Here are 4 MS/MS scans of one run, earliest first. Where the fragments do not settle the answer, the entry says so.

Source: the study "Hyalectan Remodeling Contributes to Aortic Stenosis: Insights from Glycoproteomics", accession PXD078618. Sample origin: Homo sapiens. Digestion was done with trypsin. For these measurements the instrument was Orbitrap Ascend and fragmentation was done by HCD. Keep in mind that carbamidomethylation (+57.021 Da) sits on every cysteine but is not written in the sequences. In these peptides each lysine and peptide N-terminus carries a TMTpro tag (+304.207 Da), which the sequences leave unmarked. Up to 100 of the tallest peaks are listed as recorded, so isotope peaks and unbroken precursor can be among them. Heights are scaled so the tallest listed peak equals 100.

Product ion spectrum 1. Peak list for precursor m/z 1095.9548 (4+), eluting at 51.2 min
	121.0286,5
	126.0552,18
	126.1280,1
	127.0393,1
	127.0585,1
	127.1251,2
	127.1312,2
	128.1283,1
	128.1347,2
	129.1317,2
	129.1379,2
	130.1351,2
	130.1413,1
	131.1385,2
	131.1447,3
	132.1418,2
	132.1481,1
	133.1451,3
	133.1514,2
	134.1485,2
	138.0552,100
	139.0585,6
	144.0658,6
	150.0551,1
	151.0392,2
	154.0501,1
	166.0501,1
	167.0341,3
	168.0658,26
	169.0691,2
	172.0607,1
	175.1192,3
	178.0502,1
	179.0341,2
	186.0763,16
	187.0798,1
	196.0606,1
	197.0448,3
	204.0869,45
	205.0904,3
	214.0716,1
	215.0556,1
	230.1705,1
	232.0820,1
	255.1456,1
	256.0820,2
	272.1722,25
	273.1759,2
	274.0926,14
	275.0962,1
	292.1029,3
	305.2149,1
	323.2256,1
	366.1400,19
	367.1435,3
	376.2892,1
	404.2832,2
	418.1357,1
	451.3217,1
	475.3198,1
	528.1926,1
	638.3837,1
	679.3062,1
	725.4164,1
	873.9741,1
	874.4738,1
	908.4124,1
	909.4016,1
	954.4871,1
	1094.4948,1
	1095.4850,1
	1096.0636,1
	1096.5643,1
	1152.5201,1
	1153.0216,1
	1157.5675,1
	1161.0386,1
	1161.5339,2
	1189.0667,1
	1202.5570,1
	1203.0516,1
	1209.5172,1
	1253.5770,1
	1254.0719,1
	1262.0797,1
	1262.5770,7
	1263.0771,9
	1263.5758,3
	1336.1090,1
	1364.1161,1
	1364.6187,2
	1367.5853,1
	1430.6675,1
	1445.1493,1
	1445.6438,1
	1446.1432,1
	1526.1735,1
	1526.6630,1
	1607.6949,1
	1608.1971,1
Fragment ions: nothing assigned
Peptide: not identified

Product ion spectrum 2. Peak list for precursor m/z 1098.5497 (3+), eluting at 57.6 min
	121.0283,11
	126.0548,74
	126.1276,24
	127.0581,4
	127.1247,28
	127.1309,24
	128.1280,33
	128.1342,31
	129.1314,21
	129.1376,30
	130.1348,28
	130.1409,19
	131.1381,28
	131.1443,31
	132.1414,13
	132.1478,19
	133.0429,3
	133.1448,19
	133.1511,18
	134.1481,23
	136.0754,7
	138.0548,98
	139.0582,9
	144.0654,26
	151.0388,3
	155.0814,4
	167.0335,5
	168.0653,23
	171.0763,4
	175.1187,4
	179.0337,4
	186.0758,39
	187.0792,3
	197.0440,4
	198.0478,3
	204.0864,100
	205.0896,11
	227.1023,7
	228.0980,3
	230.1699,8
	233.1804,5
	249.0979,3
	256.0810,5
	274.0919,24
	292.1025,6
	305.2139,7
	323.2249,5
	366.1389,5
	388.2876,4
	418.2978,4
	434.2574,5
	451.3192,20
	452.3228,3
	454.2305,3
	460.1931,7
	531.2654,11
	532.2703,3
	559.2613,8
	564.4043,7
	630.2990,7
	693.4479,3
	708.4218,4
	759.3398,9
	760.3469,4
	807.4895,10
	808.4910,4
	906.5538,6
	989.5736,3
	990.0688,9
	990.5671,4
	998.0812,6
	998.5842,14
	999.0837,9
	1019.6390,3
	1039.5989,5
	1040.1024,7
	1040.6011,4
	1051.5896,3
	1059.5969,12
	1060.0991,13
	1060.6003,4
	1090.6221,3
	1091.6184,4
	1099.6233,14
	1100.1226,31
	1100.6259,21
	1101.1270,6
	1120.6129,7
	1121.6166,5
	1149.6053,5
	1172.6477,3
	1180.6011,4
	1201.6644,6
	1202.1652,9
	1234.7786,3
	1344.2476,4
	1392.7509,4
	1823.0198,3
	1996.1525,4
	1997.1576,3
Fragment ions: y1 (451.3192); y2 (564.4043); y3 (693.4479); y4 (807.4895); y5 (906.5538); y6 (1019.6390); b1 (434.2574); HexNAc fragment oxonium (138.0548); HexNAc fragment oxonium (144.0654); HexNAc-2H2O oxonium (168.0653); HexNAc-H2O oxonium (186.0758); HexNAc oxonium (204.0864); HexHexNAc oxonium (366.1389); Y0^2 (998.0812); tag ion (305.2139); tag reporter (126.1276); tag reporter (127.1247); tag reporter (127.1309); tag reporter (128.1280); tag reporter (128.1342); tag reporter (129.1314); tag reporter (129.1376); tag reporter (130.1348); tag reporter (130.1409); tag reporter (131.1381); tag reporter (131.1443); tag reporter (132.1414); tag reporter (132.1478); tag reporter (133.1448); tag reporter (133.1511); tag reporter (134.1481); HexNAc fragment oxonium+i (139.0582); HexNAc-H2O oxonium+i (187.0792); HexNAc oxonium+i (205.0896); y1+i (452.3228); y4+i (808.4910); Y0^2+i (998.5842); Y0^2+2i (999.0837)
Peptide: EVNDTLLVNELK, glycosylated (about 1298 Da of glycan, composition uncertain)
Confidence: strong

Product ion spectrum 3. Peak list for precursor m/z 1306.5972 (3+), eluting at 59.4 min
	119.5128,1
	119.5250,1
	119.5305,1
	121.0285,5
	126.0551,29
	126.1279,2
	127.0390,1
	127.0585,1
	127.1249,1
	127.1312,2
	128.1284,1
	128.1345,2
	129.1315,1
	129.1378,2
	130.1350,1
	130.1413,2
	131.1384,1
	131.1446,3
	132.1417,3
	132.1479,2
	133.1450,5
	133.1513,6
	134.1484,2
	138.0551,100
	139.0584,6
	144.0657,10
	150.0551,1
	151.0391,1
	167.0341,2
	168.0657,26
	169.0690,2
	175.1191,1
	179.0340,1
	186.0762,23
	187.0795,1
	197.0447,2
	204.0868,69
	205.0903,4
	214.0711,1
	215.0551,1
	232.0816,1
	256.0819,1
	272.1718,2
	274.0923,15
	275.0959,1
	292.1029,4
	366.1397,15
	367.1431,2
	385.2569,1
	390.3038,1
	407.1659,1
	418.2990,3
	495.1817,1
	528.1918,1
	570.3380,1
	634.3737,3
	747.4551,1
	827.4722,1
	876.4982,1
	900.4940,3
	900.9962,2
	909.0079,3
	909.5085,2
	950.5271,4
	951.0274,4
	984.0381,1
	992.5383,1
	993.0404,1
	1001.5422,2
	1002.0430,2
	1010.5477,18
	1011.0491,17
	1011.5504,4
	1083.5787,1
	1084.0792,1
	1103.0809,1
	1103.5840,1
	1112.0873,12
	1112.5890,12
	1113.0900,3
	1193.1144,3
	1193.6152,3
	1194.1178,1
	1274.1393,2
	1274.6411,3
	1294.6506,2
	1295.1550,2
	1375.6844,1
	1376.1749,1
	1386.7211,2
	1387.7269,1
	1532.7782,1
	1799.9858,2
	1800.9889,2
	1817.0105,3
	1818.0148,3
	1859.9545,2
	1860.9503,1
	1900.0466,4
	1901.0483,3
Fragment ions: y2 (272.1718); y5 (570.3380); y8 (827.4722); b1 (418.2990); b3 (634.3737); b5 (876.4982); HexNAc fragment oxonium (138.0551); HexNAc fragment oxonium (144.0657); HexNAc-2H2O oxonium (168.0657); HexNAc-H2O oxonium (186.0762); HexNAc oxonium (204.0868); NeuAc-H2O oxonium (274.0923); NeuAc oxonium (292.1029); HexHexNAc oxonium (366.1397); Y0^2 (909.0079); Y1^2 (1010.5477); Y1+Fuc^2 (1083.5787); Y2^2 (1112.0873); Y3^2 (1193.1144); Y4^2 (1274.1393); Y0 (1817.0105); tag reporter (126.1279); tag reporter (127.1249); tag reporter (127.1312); tag reporter (128.1284); tag reporter (128.1345); tag reporter (129.1315); tag reporter (129.1378); tag reporter (130.1350); tag reporter (130.1413); tag reporter (131.1384); tag reporter (131.1446); tag reporter (132.1417); tag reporter (132.1479); tag reporter (133.1450); tag reporter (133.1513); tag reporter (134.1484); HexNAc fragment oxonium+i (139.0584); HexNAc-2H2O oxonium+i (169.0690); HexNAc-H2O oxonium+i (187.0795); HexNAc oxonium+i (205.0903); NeuAc-H2O oxonium+i (275.0959); HexHexNAc oxonium+i (367.1431); Y0^2+i (909.5085); Y1^2+i (1011.0491); Y1^2+2i (1011.5504); Y1+Fuc^2+i (1084.0792); Y2^2+i (1112.5890); Y2^2+2i (1113.0900); Y3^2+i (1193.6152); Y3^2+2i (1194.1178); Y4^2+i (1274.6411); Y0+i (1818.0148)
Peptide: ITDIEN[Glycan:HexNAc5Hex4Fuc1NeuAc1]GSLANIPR
Confidence: strong
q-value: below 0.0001
From protein: Asporin (ASPN, Q9BXN1)

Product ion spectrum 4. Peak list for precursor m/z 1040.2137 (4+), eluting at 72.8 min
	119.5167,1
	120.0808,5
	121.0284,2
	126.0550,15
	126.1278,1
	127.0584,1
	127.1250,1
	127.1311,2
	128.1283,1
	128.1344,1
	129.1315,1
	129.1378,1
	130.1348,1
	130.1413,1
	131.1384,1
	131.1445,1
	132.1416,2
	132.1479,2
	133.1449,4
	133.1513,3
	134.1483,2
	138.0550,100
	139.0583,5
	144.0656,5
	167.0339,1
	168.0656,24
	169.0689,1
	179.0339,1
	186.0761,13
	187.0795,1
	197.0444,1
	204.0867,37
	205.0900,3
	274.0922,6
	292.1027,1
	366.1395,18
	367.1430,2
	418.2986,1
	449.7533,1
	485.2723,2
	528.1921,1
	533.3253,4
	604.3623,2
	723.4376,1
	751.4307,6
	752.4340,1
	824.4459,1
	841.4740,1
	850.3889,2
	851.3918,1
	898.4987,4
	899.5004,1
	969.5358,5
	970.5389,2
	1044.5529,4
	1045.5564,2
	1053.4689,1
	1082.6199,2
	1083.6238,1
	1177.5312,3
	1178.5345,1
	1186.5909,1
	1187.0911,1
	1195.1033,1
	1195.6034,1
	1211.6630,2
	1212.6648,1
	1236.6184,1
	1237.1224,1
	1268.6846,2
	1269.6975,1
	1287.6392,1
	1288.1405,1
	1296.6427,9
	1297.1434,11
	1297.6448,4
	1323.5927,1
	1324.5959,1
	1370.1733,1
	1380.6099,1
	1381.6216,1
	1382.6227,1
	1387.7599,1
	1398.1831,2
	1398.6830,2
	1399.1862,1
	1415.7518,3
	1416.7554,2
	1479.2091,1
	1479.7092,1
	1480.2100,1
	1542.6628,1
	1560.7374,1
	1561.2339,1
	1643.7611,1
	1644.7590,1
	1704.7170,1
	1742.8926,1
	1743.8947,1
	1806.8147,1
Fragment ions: b1 (418.2986); b2 (533.3253); b3 (604.3623); b4 (751.4307); b5 (898.4987); b6 (969.5358); b7 (1082.6199); b8 (1211.6630); b9 (1268.6846); b10 (1415.7518); a4 (723.4376); a10 (1387.7599); HexNAc fragment oxonium (138.0550); HexNAc fragment oxonium (144.0656); HexNAc-2H2O oxonium (168.0656); HexNAc-H2O oxonium (186.0761); HexNAc oxonium (204.0867); HexHexNAc oxonium (366.1395); Y0^2 (1195.1033); Y1^2 (1296.6427); Y2^2 (1398.1831); imm. F (120.0808); tag reporter (126.1278); tag reporter (127.1250); tag reporter (127.1311); tag reporter (128.1283); tag reporter (128.1344); tag reporter (129.1315); tag reporter (129.1378); tag reporter (130.1348); tag reporter (130.1413); tag reporter (131.1384); tag reporter (131.1445); tag reporter (132.1416); tag reporter (132.1479); tag reporter (133.1449); tag reporter (133.1513); tag reporter (134.1483); HexNAc fragment oxonium+i (139.0583); HexNAc-2H2O oxonium+i (169.0689); HexNAc-H2O oxonium+i (187.0795); HexNAc oxonium+i (205.0900); HexHexNAc oxonium+i (367.1430); b4+i (752.4340); b5+i (899.5004); b6+i (970.5389); b7+i (1083.6238); Y0^2+i (1195.6034); b8+i (1212.6648); b9+i (1269.6975); Y1^2+i (1297.1434); Y1^2+2i (1297.6448); Y2^2+i (1398.6830); Y2^2+2i (1399.1862); b10+i (1416.7554)
Peptide: LDAFFALEGFPTEPNSSSR with an N-glycan of about 1769 Da, composition not settled
Confidence: strong